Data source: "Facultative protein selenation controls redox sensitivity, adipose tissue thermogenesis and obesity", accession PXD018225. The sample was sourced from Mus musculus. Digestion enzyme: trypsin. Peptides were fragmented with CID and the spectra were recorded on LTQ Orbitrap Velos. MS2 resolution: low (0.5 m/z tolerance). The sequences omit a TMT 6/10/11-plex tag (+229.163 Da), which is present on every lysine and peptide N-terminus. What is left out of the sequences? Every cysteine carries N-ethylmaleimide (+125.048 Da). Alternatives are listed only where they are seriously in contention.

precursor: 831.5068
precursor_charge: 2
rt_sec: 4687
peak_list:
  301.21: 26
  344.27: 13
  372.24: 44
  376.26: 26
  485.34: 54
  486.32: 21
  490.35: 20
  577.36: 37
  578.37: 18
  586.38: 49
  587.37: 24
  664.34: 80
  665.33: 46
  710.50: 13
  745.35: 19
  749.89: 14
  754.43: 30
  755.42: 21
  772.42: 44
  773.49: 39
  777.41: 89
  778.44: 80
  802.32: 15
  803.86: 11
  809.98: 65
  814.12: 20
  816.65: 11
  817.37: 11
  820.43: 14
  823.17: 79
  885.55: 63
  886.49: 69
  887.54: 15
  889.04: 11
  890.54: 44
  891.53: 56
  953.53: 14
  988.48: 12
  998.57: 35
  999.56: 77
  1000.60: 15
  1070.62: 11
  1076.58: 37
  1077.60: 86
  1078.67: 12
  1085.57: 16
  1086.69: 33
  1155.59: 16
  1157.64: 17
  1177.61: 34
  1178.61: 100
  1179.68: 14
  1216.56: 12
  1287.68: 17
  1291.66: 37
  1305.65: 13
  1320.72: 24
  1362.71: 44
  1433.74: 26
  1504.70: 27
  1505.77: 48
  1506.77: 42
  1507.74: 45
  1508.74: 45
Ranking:
- AALTWILSSNK (confidence 0.99)
Modifications: only the fixed ones | Monoisotopic mass: 1660.9918 Da | Precursor error: +4.4 ppm | Matched intensity: 39% | Cleavages seen: 10 of 10 | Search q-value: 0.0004 | Organism: Mus musculus | Measured neutral mass: 1660.999 Da
Peak labels: 376.26: y1 | 490.35: y2 | 577.36: y3 | 664.34: y4 | 777.41: y5 | 890.54: y6 | 1076.58: y7 | 1177.61: y8 | 301.21: b1 | 372.24: b2 | 485.34: b3 | 586.38: b4 | 772.42: b5 | 885.55: b6 | 998.57: b7 | 1085.57: b8 | 754.43: b5-H2O | 344.27: a2 | 486.32: b3 isotope | 578.37: y3 isotope | 587.37: b4 isotope | 665.33: y4 isotope